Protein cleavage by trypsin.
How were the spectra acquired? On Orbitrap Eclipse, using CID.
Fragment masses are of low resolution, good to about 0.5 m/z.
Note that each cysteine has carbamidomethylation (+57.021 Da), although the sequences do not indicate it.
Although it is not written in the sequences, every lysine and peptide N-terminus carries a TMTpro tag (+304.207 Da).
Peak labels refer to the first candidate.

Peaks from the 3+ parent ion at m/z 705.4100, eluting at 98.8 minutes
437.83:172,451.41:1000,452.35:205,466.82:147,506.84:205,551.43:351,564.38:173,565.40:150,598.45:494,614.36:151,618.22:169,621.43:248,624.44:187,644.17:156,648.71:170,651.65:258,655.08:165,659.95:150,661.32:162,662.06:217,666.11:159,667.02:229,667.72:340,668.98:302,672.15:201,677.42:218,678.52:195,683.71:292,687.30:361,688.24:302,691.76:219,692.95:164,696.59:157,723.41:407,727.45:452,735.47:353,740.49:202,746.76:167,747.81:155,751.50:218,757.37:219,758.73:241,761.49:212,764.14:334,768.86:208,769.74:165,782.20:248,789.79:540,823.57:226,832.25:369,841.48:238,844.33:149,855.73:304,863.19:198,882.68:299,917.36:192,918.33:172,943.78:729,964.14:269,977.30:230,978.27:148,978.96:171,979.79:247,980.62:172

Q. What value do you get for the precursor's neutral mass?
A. Computed: 2113.208 Da. Method: (m/z − 1.00728) × 3.

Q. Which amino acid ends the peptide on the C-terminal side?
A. Lysine, symbol K.

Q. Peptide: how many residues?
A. 13 residues.

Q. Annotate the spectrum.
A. y1 451.41, y2 598.45, y3 735.47, y4 882.68, y9++ 677.42, b4 761.49, b8-H2O++ 551.43, y1 M+1 452.35

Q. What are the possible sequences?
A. VDELISSAIFHFK, fairly confident

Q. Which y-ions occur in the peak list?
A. y1, y2, y3, y4 and y9.

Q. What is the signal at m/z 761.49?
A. The peak at m/z 761.49 is b4: the first 4 residues (VDEL), charge 1+.

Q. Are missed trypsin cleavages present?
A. No missed sites.